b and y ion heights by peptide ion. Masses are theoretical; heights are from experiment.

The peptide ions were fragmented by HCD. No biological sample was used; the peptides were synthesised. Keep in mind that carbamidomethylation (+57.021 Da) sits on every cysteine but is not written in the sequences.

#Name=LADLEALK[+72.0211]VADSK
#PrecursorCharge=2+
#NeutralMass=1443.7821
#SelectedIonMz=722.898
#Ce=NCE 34
1331.705;10 y12+
1260.668;28 y11+
1145.641;16 y10+
1032.557;53 y9+
926.519;2 b8+
903.515;66 y8+
832.477;39 y7+
726.403;1 b7+
719.393;45 y6+
613.319;10 b6+
542.282;11 b5+
519.277;46 y5+
420.209;41 y4+
416.742;1 y7++
413.239;7 b4+
349.172;21 y3+
300.155;100 b3+
234.145;33 y2+
185.128;35 b2+
147.113;9 y1+
END

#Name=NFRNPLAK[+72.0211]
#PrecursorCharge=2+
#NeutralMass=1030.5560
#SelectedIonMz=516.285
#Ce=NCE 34
917.520;3 y7+
813.437;51 b7+
770.452;16 y6+
742.399;50 b6+
629.315;7 b5+
614.351;1 y5+
532.263;62 b4+
500.308;6 y4+
418.220;19 b3+
403.255;2 y3+
371.703;1 b6++
315.161;8 b5++
290.171;71 y2+
266.635;4 b4++
262.119;4 b2+
219.134;100 y1+
END

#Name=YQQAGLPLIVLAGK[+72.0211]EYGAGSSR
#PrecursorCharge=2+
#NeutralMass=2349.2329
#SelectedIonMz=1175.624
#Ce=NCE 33
1931.060;4 y19+
1860.023;9 y18+
1803.001;2 y17+
1689.917;100 y16+
1592.864;4 y15+
1479.780;14 y14+
1366.696;34 y13+
1267.628;28 y12+
1154.544;26 y11+
1083.506;33 y10+
1026.485;4 y9+
984.551;3 b9+
871.467;2 b8+
826.369;7 y8+
758.383;2 b7+
697.326;13 y7+
661.330;8 b6+
548.246;4 b5+
534.263;8 y6+
491.225;4 b4+
477.242;2 y5+
420.188;15 b3+
406.204;6 y4+
292.129;28 b2+
262.151;2 y2+
175.119;9 y1+
END

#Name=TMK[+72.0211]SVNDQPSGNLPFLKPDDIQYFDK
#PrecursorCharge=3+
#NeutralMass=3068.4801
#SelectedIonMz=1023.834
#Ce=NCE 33
1625.821;44 y13+
1528.768;12 y12+
1268.616;28 y10+
1226.095;12 y21++
1140.521;100 y9+
1111.560;12 y19++
1047.531;53 y18++
928.441;20 y7+
848.382;10 b7+
813.414;28 y6+
764.888;13 y12++
700.330;11 y5+
572.271;32 y4+
520.244;15 b4+
433.212;51 b3+
409.208;17 y3+
262.140;21 y2+
233.095;20 b2+
147.113;47 y1+
END

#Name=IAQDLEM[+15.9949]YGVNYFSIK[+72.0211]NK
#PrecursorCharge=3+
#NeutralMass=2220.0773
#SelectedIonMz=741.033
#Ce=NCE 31
1551.751;1 y12+
1413.635;1 b12+
1404.716;2 y11+
1250.572;6 b11+
1241.652;6 y10+
1184.631;10 y9+
1136.529;6 b10+
1085.563;45 y8+
1037.461;16 b9+
980.972;1 b16++
980.439;8 b8+
971.520;33 y7+
897.443;1 y14++
817.376;31 b7+
808.456;100 y6+
776.379;1 y12++
702.862;1 y11++
670.341;14 b6+
661.388;90 y5+
574.356;31 y4+
543.285;1 y8++
541.298;15 b5+
486.263;2 y7++
461.272;80 y3+
428.214;20 b4+
404.732;5 y6++
331.198;1 y5++
313.187;32 b3+
261.156;45 y2+
185.128;24 b2+
147.113;20 y1+
END

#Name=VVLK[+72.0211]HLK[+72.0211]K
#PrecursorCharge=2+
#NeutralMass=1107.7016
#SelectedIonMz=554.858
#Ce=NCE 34
1009.640;17 y7+
962.603;7 b7+
910.572;100 y6+
797.488;57 y5+
762.487;7 b6+
649.403;6 b5+
597.372;54 y4+
505.324;27 y7++
460.313;25 y3+
455.790;43 y6++
399.248;13 y5++
347.229;33 y2+
199.144;53 b2+
147.113;84 y1+
END

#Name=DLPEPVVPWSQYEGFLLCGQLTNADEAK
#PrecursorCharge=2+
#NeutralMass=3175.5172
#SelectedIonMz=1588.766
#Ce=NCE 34
1636.800;30 y15+
1319.626;48 y12+
1206.542;100 y11+
1046.511;79 y10+
861.431;51 y8+
750.403;51 b7+
748.347;84 y7+
647.299;62 y6+
533.257;45 y5+
462.219;31 y4+
455.214;47 b4+
347.193;24 y3+
326.171;66 b3+
229.118;34 b2+
END

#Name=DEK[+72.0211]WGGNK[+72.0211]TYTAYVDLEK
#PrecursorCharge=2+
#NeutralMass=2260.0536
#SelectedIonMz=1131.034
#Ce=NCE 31
1816.875;10 y15+
1658.733;1 b13+
1630.796;22 y14+
1573.774;7 y13+
1516.753;2 y12+
1402.710;6 y11+
1323.585;1 b10+
1202.594;27 y10+
1160.522;2 b9+
1101.546;21 y9+
1059.474;7 b8+
1057.981;1 b17++
1008.999;1 y16++
938.483;20 y8+
908.941;2 y15++
859.358;3 b7+
837.435;16 y7+
787.391;1 y13++
766.398;27 y6+
748.339;1 b12++
745.315;6 b6+
701.859;1 y11++
688.294;11 b5+
662.296;5 b10++
631.272;12 b4+
603.335;16 y5+
551.277;1 y9++
504.266;24 y4+
445.193;100 b3+
389.239;13 y3+
276.155;7 y2+
245.077;6 b2+
147.113;11 y1+
END

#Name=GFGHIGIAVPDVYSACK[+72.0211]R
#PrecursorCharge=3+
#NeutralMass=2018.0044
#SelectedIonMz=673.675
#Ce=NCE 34
1163.621;12 b12+
1064.552;28 b11+
852.473;100 b9+
753.404;91 b8+
682.367;36 b7+
569.283;21 b6+
535.266;1 y3+
532.780;4 b11++
512.262;30 b5+
426.740;2 b9++
399.178;18 b4+
377.206;1 b8++
375.235;12 y2+
205.097;1 b2+
175.119;26 y1+
END

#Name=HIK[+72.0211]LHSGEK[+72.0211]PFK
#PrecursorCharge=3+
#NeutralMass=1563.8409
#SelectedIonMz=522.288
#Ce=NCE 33
1174.621;15 b9+
1114.589;13 y9+
1001.505;19 y8+
974.505;18 b8+
864.446;76 y7+
845.463;2 b7+
788.441;4 b6+
777.414;35 y6+
720.393;5 y5+
714.398;24 y11++
709.875;3 b11++
701.409;12 b5+
657.856;32 y10++
636.341;12 b10++
591.350;21 y4+
587.814;100 b9++
564.350;45 b4+
557.798;7 y9++
501.256;18 y8++
487.756;30 b8++
451.266;40 b3+
432.727;2 y7++
423.235;10 b7++
394.724;12 b6++
391.234;75 y3+
351.208;37 b5++
294.181;23 y2+
251.150;44 b2+
226.137;3 b3++
147.113;48 y1+
END

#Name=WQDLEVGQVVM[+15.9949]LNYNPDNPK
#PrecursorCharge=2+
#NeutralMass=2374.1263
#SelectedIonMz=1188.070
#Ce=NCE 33
1703.842;9 y15+
1604.774;15 y14+
1419.694;10 y12+
1320.625;21 y11+
1221.557;12 y10+
1074.521;18 y9+
1055.516;7 b9+
961.437;25 y8+
956.447;8 b8+
847.394;22 y7+
771.367;5 b6+
684.331;33 y6+
672.299;15 b5+
570.288;100 y5+
543.256;25 b4+
473.235;6 y4+
430.172;45 b3+
358.208;18 y3+
315.145;34 b2+
244.166;30 y2+
147.113;6 y1+
END

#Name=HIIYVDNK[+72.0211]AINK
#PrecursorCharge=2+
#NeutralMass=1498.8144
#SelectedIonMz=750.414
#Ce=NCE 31
1362.763;3 y11+
1249.679;60 y10+
1239.673;3 b10+
1136.595;19 y9+
1126.589;8 b9+
1055.552;4 b8+
973.531;8 y8+
874.463;8 y7+
759.436;8 y6+
741.393;8 b6+
645.393;4 y5+
626.366;4 b5+
620.340;1 b10++
568.801;2 y9++
563.798;2 b9++
528.280;20 b8++
527.298;11 b4+
487.269;1 y8++
445.277;10 y4+
437.735;2 y7++
428.222;1 b7++
374.240;7 y3+
364.234;23 b3+
261.156;24 y2+
251.150;100 b2+
147.113;23 y1+
END

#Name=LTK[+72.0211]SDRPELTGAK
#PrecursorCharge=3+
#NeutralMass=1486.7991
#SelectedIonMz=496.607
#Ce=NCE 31
1073.559;2 y10+
999.511;5 b8+
871.500;1 y8+
715.398;3 y7+
687.865;90 y12++
637.341;100 y11++
537.283;53 y10++
493.767;4 y9++
436.253;11 y8++
435.738;1 b7++
387.211;6 b6++
376.219;15 y4+
275.171;15 y3+
218.150;7 y2+
215.139;20 b2+
147.113;77 y1+
END